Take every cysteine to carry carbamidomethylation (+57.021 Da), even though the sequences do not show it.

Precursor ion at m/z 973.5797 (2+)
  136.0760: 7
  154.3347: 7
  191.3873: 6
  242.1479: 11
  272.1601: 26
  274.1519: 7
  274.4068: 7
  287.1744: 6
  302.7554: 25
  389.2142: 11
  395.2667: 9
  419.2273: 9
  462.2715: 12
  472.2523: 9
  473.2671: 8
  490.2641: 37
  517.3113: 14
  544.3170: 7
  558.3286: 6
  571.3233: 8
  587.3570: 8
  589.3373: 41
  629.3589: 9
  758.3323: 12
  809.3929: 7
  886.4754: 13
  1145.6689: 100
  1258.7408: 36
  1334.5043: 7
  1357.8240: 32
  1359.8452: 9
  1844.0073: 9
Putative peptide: TGLFAVVLPIALYAWALK (90%)
PTMs: none
Chemical formula: C98H152N20O21
Mass error: +0.4 ppm
Matched intensity: 69%
Bonds covered: 7 of 17
Organism: Drosophila melanogaster
Measured neutral mass: 1945.145 Da
Stretches of unproven order: T1-L3, P9-A14, W15-K18
Assigned peaks: immonium Y = 136.0760 | b3 = 272.1601 | int. GLFA = 389.2142 | int. LPIA = 395.2667 | b4 = 419.2273 | a5 = 462.2715 | b5-H2O = 472.2523 | b5 = 490.2641 | y4 = 517.3113 | int. PIALY = 558.3286 | b6-H2O = 571.3233 | b6 = 589.3373 | y10 = 1145.6689 | y11 = 1258.7408 | y12 = 1357.8240

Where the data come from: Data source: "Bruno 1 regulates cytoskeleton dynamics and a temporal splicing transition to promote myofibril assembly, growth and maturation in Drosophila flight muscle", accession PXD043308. Sample: Drosophila melanogaster. The sample: material: flight muscle. The digestion used trypsin. Fragmentation was carried out by HCD, with Q Exactive HF as the instrument.